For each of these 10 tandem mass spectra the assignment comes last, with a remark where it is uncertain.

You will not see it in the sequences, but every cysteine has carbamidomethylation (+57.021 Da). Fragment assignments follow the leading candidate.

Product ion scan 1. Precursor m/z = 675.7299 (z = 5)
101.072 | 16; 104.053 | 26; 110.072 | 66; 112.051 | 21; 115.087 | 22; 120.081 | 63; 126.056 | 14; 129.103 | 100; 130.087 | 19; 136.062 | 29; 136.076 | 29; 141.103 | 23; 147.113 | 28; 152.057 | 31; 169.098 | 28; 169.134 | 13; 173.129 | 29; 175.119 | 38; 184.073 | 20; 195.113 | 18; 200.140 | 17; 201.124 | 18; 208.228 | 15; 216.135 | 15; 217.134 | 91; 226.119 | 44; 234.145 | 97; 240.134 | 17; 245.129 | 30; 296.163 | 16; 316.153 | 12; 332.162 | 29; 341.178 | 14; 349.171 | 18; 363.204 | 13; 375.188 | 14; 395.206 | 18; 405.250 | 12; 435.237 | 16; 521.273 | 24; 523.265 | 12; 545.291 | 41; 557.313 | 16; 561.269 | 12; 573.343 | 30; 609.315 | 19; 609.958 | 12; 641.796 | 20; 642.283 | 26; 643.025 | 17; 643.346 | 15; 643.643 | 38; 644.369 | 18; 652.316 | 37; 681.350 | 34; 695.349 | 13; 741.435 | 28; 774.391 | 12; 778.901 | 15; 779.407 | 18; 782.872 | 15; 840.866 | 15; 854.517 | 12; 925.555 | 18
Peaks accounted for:
y1: 175.119
y7: 681.350
y7++: 341.178
b2: 169.098
b4: 363.204
b6: 573.343
b8: 741.435
b9: 854.517
b10: 925.555
y11-H3PO4++: 523.265
a2: 141.103
internal-PGA: 226.119
internal-PPT: 296.163
internal-PPPL: 405.250
internal-PPTPQ: 521.273
internal-PPTPQM: 652.316
Q immonium: 101.072
M immonium: 104.053
H immonium: 110.072
Suggested sequence: APPPPLPALAPPTPQMPPPPVS(+79.97)PPTS(+79.97)PGASHGR selected as M+1 (0.20); or APPPPLPALAPPT(+79.97)PQMPPPPVSPPTS(+79.97)PGASHGR selected as M+1 (0.15); or APPPPLPALAPPTPQMPPPPVS(+79.97)PPT(+79.97)SPGASHGR selected as M+1 (0.05)
The fragments leave the site open.
Measured neutral mass: 3373.613 Da (M+1 peak)

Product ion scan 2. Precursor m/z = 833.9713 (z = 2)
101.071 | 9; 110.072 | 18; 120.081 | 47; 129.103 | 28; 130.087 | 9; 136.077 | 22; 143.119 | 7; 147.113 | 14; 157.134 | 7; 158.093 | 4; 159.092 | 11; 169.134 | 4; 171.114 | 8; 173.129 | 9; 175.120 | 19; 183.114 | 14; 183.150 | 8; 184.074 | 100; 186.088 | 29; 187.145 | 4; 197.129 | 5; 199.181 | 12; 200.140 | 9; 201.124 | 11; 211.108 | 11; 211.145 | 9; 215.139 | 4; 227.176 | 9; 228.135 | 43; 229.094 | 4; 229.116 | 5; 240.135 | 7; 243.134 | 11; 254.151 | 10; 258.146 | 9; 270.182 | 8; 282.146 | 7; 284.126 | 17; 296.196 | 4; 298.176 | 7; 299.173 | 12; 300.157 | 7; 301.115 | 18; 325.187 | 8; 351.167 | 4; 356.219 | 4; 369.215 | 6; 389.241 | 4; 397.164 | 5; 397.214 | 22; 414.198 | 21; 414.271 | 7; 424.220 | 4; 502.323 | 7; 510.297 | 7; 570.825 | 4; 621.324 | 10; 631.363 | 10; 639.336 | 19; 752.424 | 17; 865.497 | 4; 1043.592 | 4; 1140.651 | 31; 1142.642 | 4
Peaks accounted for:
y1: 147.113
y3: 389.241
y4: 502.323
y5: 631.363
y9: 1043.592
y10: 1140.651
y10++: 570.825
b2: 228.135
b3: 299.173
b4: 414.198
y1-H2O: 129.103
y1-NH3: 130.087
y2-H2O: 258.146
b2-NH3: 211.108
b3-NH3: 282.146
b4-NH3: 397.164
a2: 200.140
internal-PGE: 284.126
internal-ADL: 300.157
internal-NAD: 301.115
internal-ELI: 356.219
internal-PGELIE: 639.336
Suggested sequence: LNADLPGELIELLEK (0.99)
Taxon: Neurospora crassa
Measured neutral mass: 1665.928 Da

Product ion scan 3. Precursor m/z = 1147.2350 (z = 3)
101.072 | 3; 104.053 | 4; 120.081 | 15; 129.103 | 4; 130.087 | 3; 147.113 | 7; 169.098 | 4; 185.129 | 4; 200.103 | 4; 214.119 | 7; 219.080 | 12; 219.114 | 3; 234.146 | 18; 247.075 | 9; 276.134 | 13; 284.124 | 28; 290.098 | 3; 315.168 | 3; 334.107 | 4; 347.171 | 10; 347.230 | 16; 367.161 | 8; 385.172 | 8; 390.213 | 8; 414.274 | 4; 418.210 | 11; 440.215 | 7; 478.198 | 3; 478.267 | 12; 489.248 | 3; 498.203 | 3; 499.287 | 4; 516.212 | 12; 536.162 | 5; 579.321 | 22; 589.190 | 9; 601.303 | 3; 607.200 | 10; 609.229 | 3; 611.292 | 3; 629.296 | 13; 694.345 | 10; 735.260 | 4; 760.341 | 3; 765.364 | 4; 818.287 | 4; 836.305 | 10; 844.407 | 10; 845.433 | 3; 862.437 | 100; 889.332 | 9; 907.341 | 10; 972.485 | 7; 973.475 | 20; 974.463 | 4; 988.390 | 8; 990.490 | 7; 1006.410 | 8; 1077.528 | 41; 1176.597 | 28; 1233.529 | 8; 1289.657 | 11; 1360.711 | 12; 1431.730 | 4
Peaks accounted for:
y1: 147.113
y2: 234.146
y3: 347.230
y4: 478.267
y5: 579.321
y6: 694.345
y8: 862.437
y9: 990.490
y10: 1077.528
y11: 1176.597
y12: 1289.657
y13: 1360.711
y14: 1431.730
b2: 247.075
b3: 334.107
b5: 536.162
b6: 607.200
b7: 735.260
b8: 836.305
b9: 907.341
b10: 1006.410
b12: 1233.529
y1-H2O: 129.103
y1-NH3: 130.087
y8-H2O: 844.407
y9-H2O: 972.485
y9-NH3: 973.475
y17-NH3++: 845.433
b6-H2O: 589.190
b8-H2O: 818.287
b9-H2O: 889.332
b10-H2O: 988.390
a2: 219.080
internal-PA: 169.098
internal-IA: 185.129
internal-AQ: 200.103
internal-VN: 214.119
internal-FA: 219.114
internal-AGF: 276.134
internal-PAD: 284.124
internal-SDS: 290.098
internal-VSQ: 315.168
internal-AGFA: 347.171
internal-PADT: 385.172
internal-PADTM: 516.212
internal-PADTML: 629.296
Q immonium: 101.072
M immonium: 104.053
F immonium: 120.081
Suggested sequence: DMSDSAQTAVNLGSGLIAGFAAAIVSQPADTMLSK selected as M+2 (0.95)
Taxon: Neurospora crassa
Measured neutral mass: 3438.683 Da (M+2 peak)

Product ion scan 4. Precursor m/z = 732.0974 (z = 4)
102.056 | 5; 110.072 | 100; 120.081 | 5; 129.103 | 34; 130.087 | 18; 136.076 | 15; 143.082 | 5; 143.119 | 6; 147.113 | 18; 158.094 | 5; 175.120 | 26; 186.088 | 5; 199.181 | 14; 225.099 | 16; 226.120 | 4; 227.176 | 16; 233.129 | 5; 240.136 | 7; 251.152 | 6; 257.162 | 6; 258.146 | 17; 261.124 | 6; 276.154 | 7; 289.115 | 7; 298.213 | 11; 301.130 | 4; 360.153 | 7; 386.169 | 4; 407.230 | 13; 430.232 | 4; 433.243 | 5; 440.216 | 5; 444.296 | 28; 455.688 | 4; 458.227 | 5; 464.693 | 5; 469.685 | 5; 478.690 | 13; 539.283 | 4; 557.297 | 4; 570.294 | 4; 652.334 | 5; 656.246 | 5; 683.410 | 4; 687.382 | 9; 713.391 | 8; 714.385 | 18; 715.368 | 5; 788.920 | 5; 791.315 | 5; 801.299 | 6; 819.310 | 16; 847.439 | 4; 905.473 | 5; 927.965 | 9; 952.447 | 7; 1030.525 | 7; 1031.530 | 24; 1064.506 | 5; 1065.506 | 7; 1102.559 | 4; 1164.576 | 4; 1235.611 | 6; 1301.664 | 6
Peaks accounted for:
y1: 147.113
y2: 276.154
y11: 1301.664
y13++: 788.920
y15++: 927.965
b2: 225.099
b6: 656.246
b7: 819.310
b8++: 478.690
y1-H2O: 129.103
y1-NH3: 130.087
y2-H2O: 258.146
b7-H2O: 801.299
b8-H2O++: 469.685
a7: 791.315
internal-HL: 251.152
internal-YH: 301.130
E immonium: 102.056
H immonium: 110.072
F immonium: 120.081
Y immonium: 136.076
Suggested sequence: HSMENGYHLYDFKGEQLREEAIEK selected as M+2 (0.90)
Taxon: Neurospora crassa
Measured neutral mass: 2924.360 Da (M+2 peak)

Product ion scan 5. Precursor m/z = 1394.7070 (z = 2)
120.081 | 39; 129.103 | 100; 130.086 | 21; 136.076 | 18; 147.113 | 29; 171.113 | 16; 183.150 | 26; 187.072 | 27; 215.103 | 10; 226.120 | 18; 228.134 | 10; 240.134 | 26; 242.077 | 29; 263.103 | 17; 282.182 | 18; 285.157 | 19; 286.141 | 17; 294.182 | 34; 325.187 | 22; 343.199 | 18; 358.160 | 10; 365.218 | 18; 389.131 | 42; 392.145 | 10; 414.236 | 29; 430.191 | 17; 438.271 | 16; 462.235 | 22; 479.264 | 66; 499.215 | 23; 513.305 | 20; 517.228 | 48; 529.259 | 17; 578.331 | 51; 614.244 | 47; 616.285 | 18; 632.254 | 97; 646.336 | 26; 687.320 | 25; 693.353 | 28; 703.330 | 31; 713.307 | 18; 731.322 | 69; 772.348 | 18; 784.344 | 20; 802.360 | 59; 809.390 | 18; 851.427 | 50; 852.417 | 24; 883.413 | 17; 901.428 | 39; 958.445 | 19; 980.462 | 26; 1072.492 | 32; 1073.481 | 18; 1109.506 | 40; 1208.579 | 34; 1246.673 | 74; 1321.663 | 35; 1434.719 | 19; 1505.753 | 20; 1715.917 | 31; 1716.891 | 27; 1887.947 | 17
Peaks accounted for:
y1: 147.113
y2: 294.182
y3: 365.218
y4: 479.264
y5: 578.331
y6: 693.353
y8: 851.427
y9: 980.462
y10: 1109.506
y11: 1208.579
y12: 1321.663
y16: 1715.917
b4: 389.131
b5: 517.228
b6: 632.254
b7: 731.322
b8: 802.360
b9: 901.428
b10: 958.445
b11: 1072.492
y1-H2O: 129.103
y1-NH3: 130.086
y4-NH3: 462.235
b3-H2O: 242.077
b5-H2O: 499.215
b6-H2O: 614.244
b7-H2O: 713.307
b8-H2O: 784.344
b9-H2O: 883.413
a7: 703.330
internal-VA: 171.113
internal-GE: 187.072
internal-DV: 215.103
internal-AVG: 228.134
internal-PIA: 282.182
internal-VNA: 285.157
internal-DVA: 286.141
internal-NPI: 325.187
internal-KDV: 343.199
internal-VEE: 358.160
internal-KDVA: 414.236
internal-GEKD: 430.191
F immonium: 120.081
Suggested sequence: DSGEKDVAVGNPIAILVEEGTDVNAFK selected as M+1 (0.95)
Taxon: Neurospora crassa
Measured neutral mass: 2787.399 Da (M+1 peak)

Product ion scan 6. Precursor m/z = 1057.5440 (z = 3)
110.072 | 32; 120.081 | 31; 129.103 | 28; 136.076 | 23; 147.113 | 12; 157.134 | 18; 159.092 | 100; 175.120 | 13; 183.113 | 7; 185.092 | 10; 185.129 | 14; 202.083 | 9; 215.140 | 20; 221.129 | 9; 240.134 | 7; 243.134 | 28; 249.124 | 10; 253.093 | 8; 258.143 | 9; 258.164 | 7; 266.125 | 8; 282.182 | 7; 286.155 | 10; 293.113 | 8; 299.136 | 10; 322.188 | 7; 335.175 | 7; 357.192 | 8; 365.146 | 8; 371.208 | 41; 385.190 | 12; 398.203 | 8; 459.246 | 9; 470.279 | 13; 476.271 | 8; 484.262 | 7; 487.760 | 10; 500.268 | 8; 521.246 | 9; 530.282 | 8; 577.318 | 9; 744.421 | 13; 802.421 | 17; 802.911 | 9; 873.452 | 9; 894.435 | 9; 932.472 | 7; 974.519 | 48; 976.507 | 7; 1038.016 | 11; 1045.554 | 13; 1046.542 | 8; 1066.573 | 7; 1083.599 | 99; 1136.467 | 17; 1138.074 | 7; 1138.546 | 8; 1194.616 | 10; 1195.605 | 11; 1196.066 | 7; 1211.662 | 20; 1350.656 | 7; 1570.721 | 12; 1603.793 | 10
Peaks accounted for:
y1: 175.120
y2: 322.188
y3: 459.246
y4: 530.282
y6: 744.421
y7: 873.452
y9: 1083.599
y10: 1211.662
y14++: 802.421
y19++: 1038.016
y21++: 1138.074
y22++: 1195.605
b2: 185.129
b3: 371.208
b4: 470.279
b8: 894.435
y9-NH3: 1066.573
y10-NH3: 1194.616
a2: 157.134
internal-TL: 215.140
internal-SIG-H2O: 240.134
internal-IE: 243.134
internal-HD: 253.093
internal-SIG: 258.143
internal-HQ: 266.125
internal-WV: 286.155
internal-WVA: 357.192
H immonium: 110.072
F immonium: 120.081
W immonium: 159.092
Suggested sequence: AIWVATHDSIGLGEDGPTHQPIETLAHFR selected as M+2 (0.99)
Taxon: Neurospora crassa
Measured neutral mass: 3169.610 Da (M+2 peak)

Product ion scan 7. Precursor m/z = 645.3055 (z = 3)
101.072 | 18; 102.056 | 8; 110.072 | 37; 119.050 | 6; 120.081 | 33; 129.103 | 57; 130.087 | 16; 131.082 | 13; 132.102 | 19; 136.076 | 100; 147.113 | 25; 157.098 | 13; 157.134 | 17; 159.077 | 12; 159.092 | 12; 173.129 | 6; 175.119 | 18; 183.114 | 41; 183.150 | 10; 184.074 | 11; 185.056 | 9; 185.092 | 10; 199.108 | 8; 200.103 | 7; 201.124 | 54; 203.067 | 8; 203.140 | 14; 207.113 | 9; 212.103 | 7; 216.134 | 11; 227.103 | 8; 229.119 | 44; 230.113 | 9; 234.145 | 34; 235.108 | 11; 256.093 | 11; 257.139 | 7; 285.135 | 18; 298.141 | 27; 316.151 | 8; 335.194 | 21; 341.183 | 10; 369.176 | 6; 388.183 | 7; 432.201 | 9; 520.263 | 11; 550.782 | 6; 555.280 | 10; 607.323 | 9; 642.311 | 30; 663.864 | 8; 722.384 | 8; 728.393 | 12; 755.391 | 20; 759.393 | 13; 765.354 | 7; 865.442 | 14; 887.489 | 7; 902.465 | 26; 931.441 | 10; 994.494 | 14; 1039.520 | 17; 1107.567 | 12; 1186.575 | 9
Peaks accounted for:
y1: 147.113
y2: 234.145
y3: 335.194
y5: 555.280
y6: 642.311
y7: 755.391
y8: 902.465
y9: 1039.520
y9++: 520.263
y10: 1186.575
b2: 229.119
b3: 316.151
y1-H2O: 129.103
y1-NH3: 130.087
y2-H2O: 216.134
y3-H2O++: 159.092
y13-NH3++: 765.354
b3-H2O: 298.141
b4-H2O: 369.176
a2: 201.124
internal-SA-CO: 131.082
internal-SA: 159.077
internal-DS-H2O: 185.056
internal-AQ: 200.103
internal-DS: 203.067
internal-QT-H2O: 212.103
internal-QT: 230.113
internal-FH-CO: 257.139
internal-FH: 285.135
internal-SAQT: 388.183
internal-FHF: 432.201
Q immonium: 101.072
H immonium: 110.072
F immonium: 120.081
Y immonium: 136.076
Suggested sequence: LDSAQTMFHFISGYTSK selected as M+1 (0.50); or LDSAQ(+0.98)TMFHFISGYTSK (0.50)
The 1 Da shift has two readings: isotope or deamidation.
Taxon: Neurospora crassa
Measured neutral mass: 1932.895 Da (M+1 peak)

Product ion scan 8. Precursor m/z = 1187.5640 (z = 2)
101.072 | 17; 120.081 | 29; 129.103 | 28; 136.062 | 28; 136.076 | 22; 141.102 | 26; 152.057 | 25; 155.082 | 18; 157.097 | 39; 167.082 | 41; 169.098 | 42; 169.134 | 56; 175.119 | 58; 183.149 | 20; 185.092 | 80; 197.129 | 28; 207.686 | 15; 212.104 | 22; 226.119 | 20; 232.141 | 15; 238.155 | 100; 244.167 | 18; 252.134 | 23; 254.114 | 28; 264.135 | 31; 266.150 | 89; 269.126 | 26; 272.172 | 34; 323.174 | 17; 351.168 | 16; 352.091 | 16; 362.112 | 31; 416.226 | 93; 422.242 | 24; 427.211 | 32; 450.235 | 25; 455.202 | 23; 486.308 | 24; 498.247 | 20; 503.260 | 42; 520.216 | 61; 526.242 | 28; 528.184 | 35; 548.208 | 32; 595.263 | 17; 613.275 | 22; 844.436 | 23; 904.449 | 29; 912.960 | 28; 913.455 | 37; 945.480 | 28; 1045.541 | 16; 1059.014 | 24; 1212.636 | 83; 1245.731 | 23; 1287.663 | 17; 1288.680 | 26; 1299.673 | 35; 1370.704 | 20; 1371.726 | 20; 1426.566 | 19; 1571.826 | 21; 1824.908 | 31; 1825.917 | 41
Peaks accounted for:
y1: 175.119
y2: 232.141
y4: 416.226
y5: 503.260
y8: 844.436
y9: 945.480
y12: 1212.636
y13: 1299.673
y14: 1370.704
y19: 1824.908
y19++: 912.960
b2: 185.092
b3: 352.091
b5: 548.208
y22-H3PO4++: 1045.541
b2-H2O: 167.082
b3-H3PO4: 254.114
b4-H3PO4: 351.168
b5-H3PO4: 450.235
b10-H3PO4: 904.449
a2: 157.097
a5: 520.216
internal-PGG: 212.104
internal-PGGG: 269.126
internal-PS(+79.97)P: 362.112
internal-PGGGW: 455.202
internal-PGGGWA: 526.242
y19++ iso1: 913.455
y19 iso1: 1825.917
Suggested sequence: SPS(+79.97)PVPGGGWASPGLTNNLSPSGR selected as M+2 (0.90); or S(+79.97)PSPVPGGGWASPGLTNNLSPSGR selected as M+2 (0.10)
The fragments leave the site open.
Taxon: Neurospora crassa
Measured neutral mass: 2373.113 Da (M+2 peak)

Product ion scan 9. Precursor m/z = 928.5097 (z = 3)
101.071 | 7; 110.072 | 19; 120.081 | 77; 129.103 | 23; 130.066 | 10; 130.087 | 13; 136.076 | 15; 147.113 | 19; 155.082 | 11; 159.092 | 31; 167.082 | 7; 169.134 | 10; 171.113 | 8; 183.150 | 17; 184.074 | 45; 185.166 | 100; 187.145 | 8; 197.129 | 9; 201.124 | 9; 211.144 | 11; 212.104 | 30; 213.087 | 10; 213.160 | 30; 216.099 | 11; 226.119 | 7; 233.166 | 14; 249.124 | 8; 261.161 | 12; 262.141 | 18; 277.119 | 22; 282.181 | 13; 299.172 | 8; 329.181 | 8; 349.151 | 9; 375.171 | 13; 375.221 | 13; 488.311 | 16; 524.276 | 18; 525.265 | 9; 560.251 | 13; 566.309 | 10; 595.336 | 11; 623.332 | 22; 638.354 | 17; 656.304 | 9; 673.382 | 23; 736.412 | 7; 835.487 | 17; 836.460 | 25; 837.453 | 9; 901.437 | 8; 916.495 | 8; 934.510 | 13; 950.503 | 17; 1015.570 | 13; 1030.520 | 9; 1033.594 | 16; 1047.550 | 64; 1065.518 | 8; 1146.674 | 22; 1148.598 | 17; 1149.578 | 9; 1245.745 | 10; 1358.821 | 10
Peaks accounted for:
y1: 147.113
y2: 262.141
y3: 375.221
y4: 488.311
y6: 673.382
y7: 836.460
y8: 950.503
y9: 1047.550
y9++: 524.276
y10: 1148.598
b2: 213.160
b8: 835.487
b11: 1146.674
b12: 1245.745
b13: 1358.821
y1-H2O: 129.103
y1-NH3: 130.087
y9-NH3: 1030.520
a2: 185.166
internal-GP: 155.082
internal-IG: 171.113
internal-PI-CO: 183.150
internal-TV: 201.124
internal-PI: 211.144
internal-PN: 212.104
internal-LF-CO: 233.166
internal-FE-CO: 249.124
internal-LF: 261.161
internal-FE: 277.119
internal-PIA: 282.181
internal-GQL: 299.172
internal-YGQ: 349.151
internal-PNYGQ: 560.251
internal-PIAFH: 566.309
Q immonium: 101.071
H immonium: 110.072
F immonium: 120.081
Y immonium: 136.076
Suggested sequence: VIGPIAFHPLTVLFETPNYGQLLDK selected as M+1 (0.98)
Taxon: Neurospora crassa
Measured neutral mass: 2782.507 Da (M+1 peak)

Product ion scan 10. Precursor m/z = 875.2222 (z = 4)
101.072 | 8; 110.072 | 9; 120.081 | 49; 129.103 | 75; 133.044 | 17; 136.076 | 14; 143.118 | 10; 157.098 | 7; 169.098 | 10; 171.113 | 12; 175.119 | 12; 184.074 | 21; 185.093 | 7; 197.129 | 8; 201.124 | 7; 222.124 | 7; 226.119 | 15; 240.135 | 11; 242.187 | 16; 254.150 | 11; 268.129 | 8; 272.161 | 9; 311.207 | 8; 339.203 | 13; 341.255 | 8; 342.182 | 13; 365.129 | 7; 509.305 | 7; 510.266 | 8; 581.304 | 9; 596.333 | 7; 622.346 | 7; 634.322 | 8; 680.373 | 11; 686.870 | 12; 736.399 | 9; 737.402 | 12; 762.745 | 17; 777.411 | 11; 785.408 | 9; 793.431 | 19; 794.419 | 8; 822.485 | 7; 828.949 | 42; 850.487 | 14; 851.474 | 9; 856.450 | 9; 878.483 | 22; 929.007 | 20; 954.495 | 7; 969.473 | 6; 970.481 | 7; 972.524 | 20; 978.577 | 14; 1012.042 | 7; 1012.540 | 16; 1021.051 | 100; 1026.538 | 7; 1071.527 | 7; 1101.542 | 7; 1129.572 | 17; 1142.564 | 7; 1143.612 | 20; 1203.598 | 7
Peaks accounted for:
y1: 175.119
y8: 972.524
y11++: 622.346
y12++: 686.870
y13++: 736.399
y14++: 793.431
y15++: 828.949
y16++: 878.483
y17++: 929.007
y19++: 1021.051
y21++: 1129.572
b2: 242.187
b8: 822.485
b10: 978.577
y6-NH3: 785.408
y7-NH3: 856.450
y9-NH3: 1026.538
y19-H2O++: 1012.042
y19-NH3++: 1012.540
internal-VG-CO: 129.103
internal-AV-CO: 143.118
internal-VG: 157.098
internal-PA: 169.098
internal-AV: 171.113
internal-PS: 185.093
internal-TV: 201.124
internal-PAA: 240.135
internal-TVA-H2O: 254.150
internal-TVA: 272.161
internal-PAAV: 339.203
internal-PPF: 342.182
internal-FGC: 365.129
internal-PAAVGL: 509.305
internal-PPFPAA: 581.304
F immonium: 120.081
C(cam) immonium: 133.044
Suggested sequence: LKPPFPAAVGLFGCPSTVANVETVAVAPTICRR selected as M+2 (0.90)
Taxon: Neurospora crassa
Measured neutral mass: 3496.860 Da (M+2 peak)

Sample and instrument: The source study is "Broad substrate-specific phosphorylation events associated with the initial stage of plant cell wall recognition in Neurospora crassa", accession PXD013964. Sample from Neurospora crassa. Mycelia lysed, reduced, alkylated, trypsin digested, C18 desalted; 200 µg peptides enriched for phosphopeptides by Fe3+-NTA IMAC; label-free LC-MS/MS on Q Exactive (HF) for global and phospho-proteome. The peptides result from digestion with trypsin.